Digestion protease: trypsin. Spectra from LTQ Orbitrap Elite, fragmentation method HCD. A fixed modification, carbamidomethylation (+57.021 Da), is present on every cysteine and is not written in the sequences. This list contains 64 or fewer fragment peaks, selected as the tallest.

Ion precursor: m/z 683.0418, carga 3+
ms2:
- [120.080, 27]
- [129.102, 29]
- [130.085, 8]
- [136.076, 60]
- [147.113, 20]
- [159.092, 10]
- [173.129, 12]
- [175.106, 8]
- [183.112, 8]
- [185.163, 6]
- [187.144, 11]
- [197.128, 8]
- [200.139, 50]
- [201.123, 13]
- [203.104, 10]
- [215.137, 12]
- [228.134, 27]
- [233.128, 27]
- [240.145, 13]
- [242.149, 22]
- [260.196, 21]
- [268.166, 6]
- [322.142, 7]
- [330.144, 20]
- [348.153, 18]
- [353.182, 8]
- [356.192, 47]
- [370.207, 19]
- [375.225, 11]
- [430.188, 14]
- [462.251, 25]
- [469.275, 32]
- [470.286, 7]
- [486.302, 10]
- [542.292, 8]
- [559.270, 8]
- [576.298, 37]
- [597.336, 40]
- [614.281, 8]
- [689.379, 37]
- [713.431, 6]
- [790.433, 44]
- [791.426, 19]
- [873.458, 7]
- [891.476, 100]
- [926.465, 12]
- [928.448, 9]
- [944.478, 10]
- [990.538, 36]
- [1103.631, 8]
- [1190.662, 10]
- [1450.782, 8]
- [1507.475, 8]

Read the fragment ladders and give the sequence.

The precursor m/z of 683.0418 at charge 3+ translates to a neutral mass of 2046.104 Da.

The y series is read from the C-terminus and starts from water plus a proton (19.018):
y1 147.113: +128.095 = K
y2 260.196: +113.083 = L/I
y3 375.225: +115.029 = D
y4 462.251: +87.026 = S
y5 576.298: +114.047 = N
y6 689.379: +113.081 = L/I
y7 790.433: +101.054 = T
y8 891.476: +101.043 = T
y9 990.538: +99.062 = V
y10 1103.631: +113.093 = L/I
y11 1190.662: +87.031 = S
y13 1450.782: +260.120 = a gap that fits L/I + M(+15.99), or P + Y (order open)
Difference between MH+ and the last y ion: 596.33 = an unresolved gap

b series | from N-terminus | start H+ (1.007):
b2 228.134: +227.127 = a gap that fits A + R, or L/I + N, or Q + V (order open)
b3 356.192: +128.058 = Q
b4 469.275: +113.083 = L/I
b5 597.336: +128.061 = Q
b? 944.478: +347.142 = an unresolved gap

These steps get as far as {227.127}QLQ{260.120}SLVTTLNSDLK, leaving the gaps open. I and L are not distinguished.

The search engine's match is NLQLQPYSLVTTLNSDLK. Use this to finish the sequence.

227.127 Da is NL, whose residues add up to 227.127.
260.120 Da is PY, whose residues add up to 260.116.
Total: 2046.100 Da calculated, 2046.104 Da from the precursor.

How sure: high
Labelled peaks: 129.102 (y1-H2O+) | 130.085 (y1-NH3+) | 136.076 (imm. Y) | 147.113 (y1+) | 173.129 (internal SL-CO) | 175.106 (internal TT-CO) | 183.112 (internal SL-H2O) | 187.144 (internal TL-CO) | 197.128 (internal TL-H2O) | 200.139 (a2+) | 201.123 (internal SL) | 203.104 (internal TT) | 215.137 (internal TL) | 228.134 (b2+) | 242.149 (internal LQ) | 260.196 (y2+) | 330.144 (internal PYS-H2O) | 348.153 (internal PYS) | 356.192 (b3+) | 370.207 (internal QLQ) | 375.225 (y3+) | 462.251 (y4+) | 469.275 (b4+) | 559.270 (y5-NH3+) | 576.298 (y5+) | 597.336 (b5+) | 689.379 (y6+) | 790.433 (y7+) | 873.458 (y8-H2O+) | 891.476 (y8+) | 926.465 (b8-H2O+) | 944.478 (b8+) | 990.538 (y9+) | 1103.631 (y10+) | 1190.662 (y11+) | 1450.782 (y13+)